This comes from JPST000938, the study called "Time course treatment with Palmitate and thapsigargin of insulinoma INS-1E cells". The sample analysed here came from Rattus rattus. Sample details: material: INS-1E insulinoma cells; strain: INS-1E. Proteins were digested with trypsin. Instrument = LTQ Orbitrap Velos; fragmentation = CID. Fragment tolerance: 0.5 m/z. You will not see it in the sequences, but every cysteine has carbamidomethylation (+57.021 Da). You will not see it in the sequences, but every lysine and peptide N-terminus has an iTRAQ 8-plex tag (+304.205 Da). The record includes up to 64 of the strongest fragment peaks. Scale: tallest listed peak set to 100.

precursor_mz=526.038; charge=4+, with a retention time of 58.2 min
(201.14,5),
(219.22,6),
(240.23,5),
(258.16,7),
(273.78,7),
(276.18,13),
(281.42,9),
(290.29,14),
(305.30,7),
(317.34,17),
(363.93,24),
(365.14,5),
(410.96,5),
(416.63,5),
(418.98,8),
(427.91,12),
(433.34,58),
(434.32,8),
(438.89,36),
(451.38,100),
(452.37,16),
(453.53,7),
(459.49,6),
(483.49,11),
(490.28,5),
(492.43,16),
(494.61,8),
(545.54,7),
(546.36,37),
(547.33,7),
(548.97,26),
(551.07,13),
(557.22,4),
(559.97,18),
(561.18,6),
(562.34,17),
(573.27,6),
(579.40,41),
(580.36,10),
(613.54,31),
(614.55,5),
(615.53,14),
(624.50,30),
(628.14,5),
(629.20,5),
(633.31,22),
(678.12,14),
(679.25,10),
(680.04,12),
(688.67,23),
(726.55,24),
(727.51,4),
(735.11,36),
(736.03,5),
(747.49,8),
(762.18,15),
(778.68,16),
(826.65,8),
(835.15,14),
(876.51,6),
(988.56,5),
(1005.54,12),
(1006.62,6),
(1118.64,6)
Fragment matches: y1 = 451.38; b1 = 433.34; y2 = 579.40; b2 = 546.36; y9^2 = 735.11; b5^2 = 438.89; y7^2 = 613.54; b8^2 = 624.50; y6^2 = 548.97; y3^2 = 363.93; y3 = 726.55; b9^2 = 688.67; b3 = 633.31; b7^2 = 559.97; b3^2 = 317.34; y2-NH3 = 562.34; y1 M+1 = 452.37; y5^2 = 492.43; y10^2 = 778.68; b10^2 = 762.18; y11^2 = 835.15; y8^2 = 678.12; y2^2 = 290.29; b8-H2O^2 or b3-H2O = 615.53; b7-H2O^2 = 551.07; b6 = 1005.54; y4^2 = 427.91; y2 M+1 = 580.36; b4 = 747.49; b2 M+1 = 547.33; b6 M+1 = 1006.62; b7 = 1118.64; b5 = 876.51; b6-NH3 = 988.56; y3 M+1 = 727.51
Rank 1: QLSNEELEQFQK (0.99)
Formula: C78[13C]14H149N23[15N]2O30
Calculated monoisotopic mass: 2100.1313 Da
Bonds covered: 11 of 11
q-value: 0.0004
Source protein: Isoleucine--tRNA ligase, cytoplasmic (Iars1, F1LS86)
Location: 918-929
Neutral mass: 2100.123 Da